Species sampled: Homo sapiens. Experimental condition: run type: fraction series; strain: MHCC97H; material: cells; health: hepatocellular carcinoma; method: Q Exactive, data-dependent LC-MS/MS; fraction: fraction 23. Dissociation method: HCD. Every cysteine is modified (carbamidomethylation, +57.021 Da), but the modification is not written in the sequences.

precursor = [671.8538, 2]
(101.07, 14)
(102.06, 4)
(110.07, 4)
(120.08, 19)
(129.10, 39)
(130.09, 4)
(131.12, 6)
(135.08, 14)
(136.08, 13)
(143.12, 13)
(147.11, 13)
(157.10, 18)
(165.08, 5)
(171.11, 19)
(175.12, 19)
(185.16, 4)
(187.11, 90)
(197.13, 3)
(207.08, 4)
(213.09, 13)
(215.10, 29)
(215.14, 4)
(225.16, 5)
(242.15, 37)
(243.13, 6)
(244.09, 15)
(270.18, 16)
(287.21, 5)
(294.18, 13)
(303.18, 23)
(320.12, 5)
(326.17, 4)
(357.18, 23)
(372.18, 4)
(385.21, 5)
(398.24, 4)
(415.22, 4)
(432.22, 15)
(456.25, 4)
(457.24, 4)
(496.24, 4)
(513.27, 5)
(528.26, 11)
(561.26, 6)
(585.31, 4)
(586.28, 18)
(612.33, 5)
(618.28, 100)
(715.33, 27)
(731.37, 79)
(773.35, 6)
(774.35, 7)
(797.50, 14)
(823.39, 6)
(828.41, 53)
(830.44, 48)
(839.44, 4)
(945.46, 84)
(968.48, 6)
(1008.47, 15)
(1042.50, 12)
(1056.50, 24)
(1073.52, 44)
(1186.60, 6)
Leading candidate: GVIQDVLGEEQR
Assignment confidence: 99%
Theoretical neutral mass: 1341.6888 Da | Intensity explained: 71% | Bond coverage: 10 of 11 | Protein match: Rho GTPase-activating protein 35 (ARHGAP35, Q9NRY4) | Position in protein: 518-529 | Species: Homo sapiens | Order not fixed by the main ion series: G1-V2
Annotated peaks: y1 175.12, y2 303.18, y3 432.22, y4 561.26, y5 618.28, y6 731.37, y7 830.44, y8 945.46, y9 1073.52, y10 1186.60, b2 157.10, b3 270.18, b4 398.24, b5 513.27, b6 612.33, y9-NH3 1056.50, y9-H2O++ 528.26, b5-NH3 496.24, a2 129.10, internal LG-CO 143.12, internal LG 171.11, internal DV-CO 187.11, internal DV 215.10, internal IQ 242.15, internal QD 244.09, internal IQD 357.18, internal DVLG 385.21, internal VIQD 456.25, immonium Q 101.07, immonium E 102.06